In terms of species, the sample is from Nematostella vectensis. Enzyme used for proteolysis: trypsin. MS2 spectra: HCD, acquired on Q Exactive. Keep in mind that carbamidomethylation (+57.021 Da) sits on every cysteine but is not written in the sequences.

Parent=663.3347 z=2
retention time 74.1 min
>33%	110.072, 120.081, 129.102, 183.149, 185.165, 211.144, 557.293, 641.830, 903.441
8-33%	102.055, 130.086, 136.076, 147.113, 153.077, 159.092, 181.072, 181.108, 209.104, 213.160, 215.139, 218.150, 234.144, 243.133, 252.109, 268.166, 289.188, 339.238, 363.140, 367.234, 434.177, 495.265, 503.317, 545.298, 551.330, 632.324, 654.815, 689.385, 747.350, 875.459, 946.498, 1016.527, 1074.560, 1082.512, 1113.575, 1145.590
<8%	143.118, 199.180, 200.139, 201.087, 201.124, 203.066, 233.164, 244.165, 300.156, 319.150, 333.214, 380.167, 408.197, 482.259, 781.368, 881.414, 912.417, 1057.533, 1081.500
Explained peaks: 147.113: y1 +K | 218.150: y2 +A | 289.188: y3 +A | 503.317: y5 +TL | 689.385: y7 +AD | 875.459: y8 +W | 946.498: y9 +A | 1074.560: y10 +Q | 1145.590: y11 +A | 181.072: b1 +[Carbamyl]-H | 252.109: b2 +A | 380.167: b3 +Q | 129.102: y1-H2O | 130.086: y1-NH3 | 200.139: y2-H2O | 201.124: y2-NH3 | 1057.533: y10-NH3 | 363.140: b3-NH3 | 434.177: b4-NH3 | 153.077: a1 | 654.815: prec-NH3(2+) | 110.072: imm H | 159.092: imm W
What it could be:
#1 [Carbamyl]-HAQAWADTLAAK, probability 0.90
Elemental formula: C58H88N18O18; Explained intensity: 35%; Bonds covered: 9 of 11; Protein: SCP domain-containing protein (NEMVEDRAFT_v1g243143, A7S659); Order not fixed by the main ion series: A6-D7, T8-L9